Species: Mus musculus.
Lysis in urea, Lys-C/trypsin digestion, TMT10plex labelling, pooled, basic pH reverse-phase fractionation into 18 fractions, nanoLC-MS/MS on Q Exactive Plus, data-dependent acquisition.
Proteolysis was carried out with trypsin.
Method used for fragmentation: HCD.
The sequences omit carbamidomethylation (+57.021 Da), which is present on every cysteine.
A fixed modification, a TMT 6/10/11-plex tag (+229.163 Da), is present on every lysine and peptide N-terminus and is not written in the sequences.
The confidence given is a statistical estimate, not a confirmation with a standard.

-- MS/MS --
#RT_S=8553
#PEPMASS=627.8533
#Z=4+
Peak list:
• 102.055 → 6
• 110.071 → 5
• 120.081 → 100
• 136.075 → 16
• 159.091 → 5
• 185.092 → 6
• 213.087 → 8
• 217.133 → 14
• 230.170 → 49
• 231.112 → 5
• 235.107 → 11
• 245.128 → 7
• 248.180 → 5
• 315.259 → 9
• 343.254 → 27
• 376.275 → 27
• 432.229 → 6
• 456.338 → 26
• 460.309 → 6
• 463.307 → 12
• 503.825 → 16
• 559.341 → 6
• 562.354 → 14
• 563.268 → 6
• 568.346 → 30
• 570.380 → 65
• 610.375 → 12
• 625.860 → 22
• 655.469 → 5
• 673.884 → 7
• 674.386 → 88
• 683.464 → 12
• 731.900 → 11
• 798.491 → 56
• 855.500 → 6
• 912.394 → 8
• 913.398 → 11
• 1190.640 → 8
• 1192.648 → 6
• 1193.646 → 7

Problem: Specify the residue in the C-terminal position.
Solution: Lysine, written K.

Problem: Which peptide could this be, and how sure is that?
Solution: LINIDFTDPDESKWK - 0.99

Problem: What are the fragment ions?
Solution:
120.081,immonium F
674.386,y7++
570.380,b3
798.491,b5
230.170,whole tag
568.346,y5++
343.254,b1
376.275,y1
456.338,b2
625.860,y6++
503.825,y4++
562.354,y2
683.464,b4
731.900,y8++
315.259,a1
213.087,int. DP
185.092,int. DP-CO
460.309,y3++
102.055,immonium E
559.341,y5-H2O++
159.091,immonium W
655.469,a4

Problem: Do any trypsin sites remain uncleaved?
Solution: 1 in total, after K13.

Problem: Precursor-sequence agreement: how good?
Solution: Calculated m/z: 627.8543; error: -1.6 ppm.

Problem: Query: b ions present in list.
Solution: b1, b2, b3, b4 and b5.